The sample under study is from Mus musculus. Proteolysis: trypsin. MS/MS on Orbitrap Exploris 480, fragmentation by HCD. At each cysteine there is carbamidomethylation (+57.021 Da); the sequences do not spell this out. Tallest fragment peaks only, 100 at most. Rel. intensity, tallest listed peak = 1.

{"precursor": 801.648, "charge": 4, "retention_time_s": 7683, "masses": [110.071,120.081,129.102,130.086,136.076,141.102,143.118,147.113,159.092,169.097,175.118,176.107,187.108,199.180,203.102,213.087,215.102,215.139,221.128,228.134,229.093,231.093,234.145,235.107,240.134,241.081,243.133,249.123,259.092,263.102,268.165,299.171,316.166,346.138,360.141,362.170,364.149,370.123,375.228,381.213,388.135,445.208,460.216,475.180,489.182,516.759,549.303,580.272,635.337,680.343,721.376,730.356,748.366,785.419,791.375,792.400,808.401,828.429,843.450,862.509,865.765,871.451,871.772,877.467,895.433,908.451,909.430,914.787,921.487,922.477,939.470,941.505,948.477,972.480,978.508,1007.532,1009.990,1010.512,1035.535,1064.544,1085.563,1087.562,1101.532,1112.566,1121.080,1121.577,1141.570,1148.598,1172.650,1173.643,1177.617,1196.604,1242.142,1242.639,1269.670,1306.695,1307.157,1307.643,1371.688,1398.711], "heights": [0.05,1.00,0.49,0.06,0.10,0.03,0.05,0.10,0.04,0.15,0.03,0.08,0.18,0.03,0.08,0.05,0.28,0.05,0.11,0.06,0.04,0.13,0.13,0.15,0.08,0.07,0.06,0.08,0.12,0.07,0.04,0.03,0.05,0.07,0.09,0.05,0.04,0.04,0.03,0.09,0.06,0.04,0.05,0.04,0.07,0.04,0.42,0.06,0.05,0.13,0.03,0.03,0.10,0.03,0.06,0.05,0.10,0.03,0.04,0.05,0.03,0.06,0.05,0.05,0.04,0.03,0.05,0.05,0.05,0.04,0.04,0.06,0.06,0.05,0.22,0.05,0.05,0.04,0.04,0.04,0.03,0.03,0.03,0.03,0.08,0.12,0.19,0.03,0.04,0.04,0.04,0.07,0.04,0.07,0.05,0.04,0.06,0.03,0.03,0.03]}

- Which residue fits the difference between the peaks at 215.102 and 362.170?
  Peak-to-peak difference 147.068; matches phenylalanine (F), residue mass 147.068.

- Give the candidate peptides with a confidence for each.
  1) VDFTEEEINNMKIELEKYGIQMPAFSK - very high, 99%

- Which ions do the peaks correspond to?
  147.11 = y(1), 234.15 = y(2), 381.21 = y(3), 549.30 = y(5), 680.34 = y(6), 808.40 = y(7), 921.49 = y(8), 978.51 = y(9), 1141.57 = y(10), 1269.67 = y(11), 635.34 = y(11)++, 1398.71 = y(12), 877.47 = y(15)++, 941.51 = y(16)++, 1121.08 = y(19)++, 1177.62 = y(20)++, 785.42 = y(20)+++, 1242.14 = y(21)++, 828.43 = y(21)+++, 871.45 = y(22)+++, 215.10 = b(2), 362.17 = b(3), 129.10 = y(1)-H2O, 130.09 = y(1)-NH3, 791.38 = y(7)-NH3, 1112.57 = y(19)-NH3++, 445.21 = b(4)-H2O, 187.11 = a(2), 141.10 = PA-CO internal, 169.10 = PA internal, 215.14 = EI-CO internal, 221.13 = FT-CO internal, 228.13 = IN internal, 229.09 = NN internal, 235.11 = FS internal, 241.08 = EE-H2O internal, 243.13 = EI internal, 249.12 = FT internal, 259.09 = EE internal, 263.10 = DF internal, 299.17 = GIQ internal, 316.17 = PAF internal, 346.14 = DFT-H2O internal, 360.14 = TEE internal, 364.15 = DFT internal, 370.12 = EEE-H2O internal, 388.14 = EEE internal, 489.18 = TEEE internal, 120.08 = imm(F), 136.08 = imm(Y), 1121.58 = y(19)++ isotope, 1242.64 = y(21)++ isotope

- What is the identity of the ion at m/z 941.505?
  Identity of m/z 941.505: y(16)++ - the last 16 residues (KIELEKYGIQMPAFSK), charge 2+.

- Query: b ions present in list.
  b2 and b3.

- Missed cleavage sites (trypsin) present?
  The chain stayed uncut after K12 and K17, which makes 2.